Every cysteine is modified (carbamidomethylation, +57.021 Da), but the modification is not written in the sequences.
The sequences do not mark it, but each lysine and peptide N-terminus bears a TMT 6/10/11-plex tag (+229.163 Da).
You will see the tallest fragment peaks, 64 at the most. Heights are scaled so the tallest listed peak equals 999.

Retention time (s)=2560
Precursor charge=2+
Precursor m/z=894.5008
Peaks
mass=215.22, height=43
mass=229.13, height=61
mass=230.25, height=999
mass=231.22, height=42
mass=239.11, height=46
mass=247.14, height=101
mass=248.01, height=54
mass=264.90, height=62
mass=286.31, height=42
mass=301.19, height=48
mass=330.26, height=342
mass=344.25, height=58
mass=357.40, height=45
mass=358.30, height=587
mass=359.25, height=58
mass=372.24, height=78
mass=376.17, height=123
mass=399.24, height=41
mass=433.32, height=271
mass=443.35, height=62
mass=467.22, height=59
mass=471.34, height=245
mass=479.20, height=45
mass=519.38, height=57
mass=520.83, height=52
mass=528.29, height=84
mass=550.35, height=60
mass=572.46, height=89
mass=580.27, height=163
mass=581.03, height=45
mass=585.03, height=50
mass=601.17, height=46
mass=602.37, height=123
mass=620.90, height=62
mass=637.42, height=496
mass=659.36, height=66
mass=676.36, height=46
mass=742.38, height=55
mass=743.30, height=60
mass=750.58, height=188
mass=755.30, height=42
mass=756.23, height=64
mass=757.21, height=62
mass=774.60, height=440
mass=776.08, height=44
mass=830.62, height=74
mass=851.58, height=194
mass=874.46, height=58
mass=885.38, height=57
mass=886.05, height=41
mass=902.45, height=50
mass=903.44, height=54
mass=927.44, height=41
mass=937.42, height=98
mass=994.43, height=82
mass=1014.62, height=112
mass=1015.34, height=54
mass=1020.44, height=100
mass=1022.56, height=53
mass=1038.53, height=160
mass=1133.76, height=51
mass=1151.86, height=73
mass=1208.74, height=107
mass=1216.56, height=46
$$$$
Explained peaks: a1 at 330.26; b1 at 358.30; y1 at 376.17; y2 at 433.32; a2 at 443.35; b2 at 471.34; b3 at 572.46; y3 at 580.27; y4 at 637.42; y5 at 750.58; b5 at 774.60; y6 at 851.58; b6 at 937.42; y7 at 1014.62; b7-H2O at 1020.44; b7 at 1038.53; b8-H2O at 1133.76; b9 at 1208.74; y9 at 1216.56
Sequence: QLTSDYTIGFGK
ID confidence: 99%
Runners-up: none
Modifications: only the fixed ones | Calculated mass: 1786.9871 Da | Mass error: -0.0 ppm | Share of listed intensity explained: 52% | Protein match: Integrin beta-4 (Itgb4, A2A863) | Position in protein: 163-174 | Order taken from the database: S4-D5

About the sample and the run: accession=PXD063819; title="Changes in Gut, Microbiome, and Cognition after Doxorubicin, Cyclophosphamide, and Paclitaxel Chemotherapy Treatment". The biological material was derived from Mus musculus. Proteins were proteolysed with trypsin. Measured on Orbitrap Eclipse. Fragment m/z values are accurate only to about 0.5.